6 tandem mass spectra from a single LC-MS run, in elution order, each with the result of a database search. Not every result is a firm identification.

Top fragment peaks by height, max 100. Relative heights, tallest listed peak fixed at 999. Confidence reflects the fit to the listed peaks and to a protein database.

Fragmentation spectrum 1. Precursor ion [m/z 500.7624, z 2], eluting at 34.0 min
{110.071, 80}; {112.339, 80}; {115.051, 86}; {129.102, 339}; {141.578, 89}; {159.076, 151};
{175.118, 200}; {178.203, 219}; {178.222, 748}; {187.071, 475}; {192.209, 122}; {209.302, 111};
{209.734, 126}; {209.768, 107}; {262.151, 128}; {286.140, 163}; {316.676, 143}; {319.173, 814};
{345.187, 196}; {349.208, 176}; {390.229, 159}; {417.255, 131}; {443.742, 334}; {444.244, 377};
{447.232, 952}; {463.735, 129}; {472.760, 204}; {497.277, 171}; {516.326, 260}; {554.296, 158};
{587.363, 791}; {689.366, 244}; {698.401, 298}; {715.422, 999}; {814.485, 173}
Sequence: [Gln->pyro-Glu]-QSLK[GG]QGSR 99%
Annotated peaks: 175.118: y1; 262.151: y2; 319.173: y3; 345.187: y5++; 447.232: y4; 554.296: b4; 689.366: y5

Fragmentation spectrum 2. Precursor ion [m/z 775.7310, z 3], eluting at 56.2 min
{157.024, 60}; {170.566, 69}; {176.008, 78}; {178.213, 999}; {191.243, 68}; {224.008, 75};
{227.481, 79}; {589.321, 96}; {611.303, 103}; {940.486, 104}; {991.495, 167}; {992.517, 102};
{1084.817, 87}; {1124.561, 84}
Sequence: FGLESHAHTIQIC[Carbamidomethyl]K[GG]LSGGQK 55%
Annotated peaks: 589.321: y6; 611.303: b11++; 991.495: y8

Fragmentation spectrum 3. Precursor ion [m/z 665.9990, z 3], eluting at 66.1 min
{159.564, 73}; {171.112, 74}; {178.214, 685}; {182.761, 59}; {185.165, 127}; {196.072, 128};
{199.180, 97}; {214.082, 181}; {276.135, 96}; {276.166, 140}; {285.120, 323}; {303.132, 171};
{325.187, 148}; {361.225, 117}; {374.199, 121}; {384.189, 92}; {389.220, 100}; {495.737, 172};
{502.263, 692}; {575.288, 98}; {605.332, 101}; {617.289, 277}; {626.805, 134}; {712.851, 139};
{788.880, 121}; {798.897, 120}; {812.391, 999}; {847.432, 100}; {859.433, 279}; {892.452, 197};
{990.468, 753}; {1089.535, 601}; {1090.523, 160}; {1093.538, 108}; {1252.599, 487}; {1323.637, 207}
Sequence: GSSAVGLTAYVMK[GG]DPETR 99%
Annotated peaks: 171.112: internal AV; 214.082: b3-H2O; 276.166: y2; 285.120: b4-H2O; 303.132: b4; 384.189: b5-H2O; 495.737: y7++; 502.263: y4; 617.289: y5; 626.805: y9++; 712.851: y11++; 847.432: y14++; 859.433: y6; 990.468: y7; 1089.535: y8; 1252.599: y9; 1323.637: y10

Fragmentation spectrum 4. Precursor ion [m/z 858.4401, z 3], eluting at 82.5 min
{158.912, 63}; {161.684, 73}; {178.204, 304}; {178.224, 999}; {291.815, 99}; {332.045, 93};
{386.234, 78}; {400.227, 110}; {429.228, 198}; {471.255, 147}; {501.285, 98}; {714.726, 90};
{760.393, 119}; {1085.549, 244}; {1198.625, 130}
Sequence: LNC[Carbamidomethyl]FLEQDLK[GG]LDIPTGTTPQR 90%
Annotated peaks: 400.227: y3; 429.228: y8++; 471.255: internal DLK[GG]; 501.285: y4; 760.393: y7; 1085.549: y10; 1198.625: y11

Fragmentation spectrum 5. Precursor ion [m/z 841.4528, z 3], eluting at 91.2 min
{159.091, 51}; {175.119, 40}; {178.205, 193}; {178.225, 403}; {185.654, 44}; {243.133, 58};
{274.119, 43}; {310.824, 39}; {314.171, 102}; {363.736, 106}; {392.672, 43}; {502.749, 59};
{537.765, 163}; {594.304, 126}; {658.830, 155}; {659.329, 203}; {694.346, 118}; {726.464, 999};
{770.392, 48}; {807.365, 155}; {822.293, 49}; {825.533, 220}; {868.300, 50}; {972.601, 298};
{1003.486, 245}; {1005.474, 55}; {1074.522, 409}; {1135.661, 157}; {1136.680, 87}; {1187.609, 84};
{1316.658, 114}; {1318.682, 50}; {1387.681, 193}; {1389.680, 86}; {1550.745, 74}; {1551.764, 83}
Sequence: [Gln->pyro-Glu]-QISQEHTPVALEAYFVPLVK[GG]R 99%
Annotated peaks: 175.119: y1; 243.133: internal LE; 314.171: internal ALE; 363.736: y5++; 537.765: b10++; 594.304: b11++; 658.830: b12++; 659.329: b12++ isotope; 694.346: b13++; 726.464: y5; 807.365: b7; 825.533: y6; 972.601: y7; 1003.486: b9; 1074.522: b10; 1135.661: y8; 1187.609: b11; 1316.658: b12; 1387.681: b13; 1550.745: b14

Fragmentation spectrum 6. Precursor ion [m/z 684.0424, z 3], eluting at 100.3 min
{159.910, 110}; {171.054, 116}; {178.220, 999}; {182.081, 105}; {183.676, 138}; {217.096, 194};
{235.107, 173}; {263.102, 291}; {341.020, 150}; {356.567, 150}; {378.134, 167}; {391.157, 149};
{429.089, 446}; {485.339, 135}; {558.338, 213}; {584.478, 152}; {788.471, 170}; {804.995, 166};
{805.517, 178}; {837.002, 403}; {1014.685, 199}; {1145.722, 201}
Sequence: FDDPGLM[Oxidation]LMGFKPLVLLK 85%
Annotated peaks: 235.107: a2; 263.102: b2; 378.134: b3; 558.338: y15+++; 788.471: y14++; 837.002: y15++; 1014.685: y9; 1145.722: y10

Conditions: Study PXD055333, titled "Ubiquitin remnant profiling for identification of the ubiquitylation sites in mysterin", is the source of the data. The sample originates from Homo sapiens. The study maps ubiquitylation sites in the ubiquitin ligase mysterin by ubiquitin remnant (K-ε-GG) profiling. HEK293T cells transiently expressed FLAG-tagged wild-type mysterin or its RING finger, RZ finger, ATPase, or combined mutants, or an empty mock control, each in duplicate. The sample: strain: HEK293T; material: cells; genotype: mysterin RZ finger mutant (H4509A) overexpression; extract: K-ε-GG ubiquitin remnant peptide enrichment. Digestion protease: trypsin. The peptide ions were fragmented by HCD; the mass spectrometer was Orbitrap Fusion Lumos.